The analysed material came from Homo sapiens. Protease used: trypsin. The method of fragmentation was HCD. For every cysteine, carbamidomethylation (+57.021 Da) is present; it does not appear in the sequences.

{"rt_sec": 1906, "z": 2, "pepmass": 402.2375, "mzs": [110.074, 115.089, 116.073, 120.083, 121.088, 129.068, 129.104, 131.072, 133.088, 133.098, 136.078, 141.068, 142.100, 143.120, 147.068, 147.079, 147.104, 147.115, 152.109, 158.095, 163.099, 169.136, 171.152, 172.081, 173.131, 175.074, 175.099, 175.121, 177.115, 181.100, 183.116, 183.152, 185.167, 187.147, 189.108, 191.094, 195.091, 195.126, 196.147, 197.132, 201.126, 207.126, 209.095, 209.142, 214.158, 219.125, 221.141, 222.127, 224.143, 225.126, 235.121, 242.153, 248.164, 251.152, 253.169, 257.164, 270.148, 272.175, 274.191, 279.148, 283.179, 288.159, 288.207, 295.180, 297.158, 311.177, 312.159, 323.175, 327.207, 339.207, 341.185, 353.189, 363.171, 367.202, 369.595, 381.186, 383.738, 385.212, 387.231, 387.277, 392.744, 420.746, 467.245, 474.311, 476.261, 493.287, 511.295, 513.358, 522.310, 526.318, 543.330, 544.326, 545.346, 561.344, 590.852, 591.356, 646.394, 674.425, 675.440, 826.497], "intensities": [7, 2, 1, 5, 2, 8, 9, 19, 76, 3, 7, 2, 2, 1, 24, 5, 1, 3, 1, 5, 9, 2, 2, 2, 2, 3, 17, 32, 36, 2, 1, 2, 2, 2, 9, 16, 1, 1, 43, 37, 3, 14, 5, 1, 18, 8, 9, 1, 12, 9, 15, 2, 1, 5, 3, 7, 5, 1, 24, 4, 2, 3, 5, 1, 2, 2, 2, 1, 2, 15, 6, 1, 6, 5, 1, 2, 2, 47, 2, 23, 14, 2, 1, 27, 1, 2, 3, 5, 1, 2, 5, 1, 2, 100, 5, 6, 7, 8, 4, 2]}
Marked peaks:
  175.121 y1 +R
  274.191 y2 +V
  387.277 y3 +L
  474.311 y4 +S
  561.344 y5 +S
  674.425 y6 +L
  158.095 y1-NH3
  257.164 y2-NH3
  543.330 y5-H2O
  225.126 b2-H2O
  312.159 b3-H2O
  270.148 internal LSS-H2O
  288.159 internal LSS
  387.231 internal SSLV
Top candidate: Q[Deamidated]LSSLVR (confidence 0.55); or QLSSLVR picked at isotope +1 (confidence 0.45)
Either deamidation, or the instrument picked a heavier isotope.
Protein match: Rab GTPase-activating protein 1 (RABGAP1, Q9Y3P9) | Location: 558-564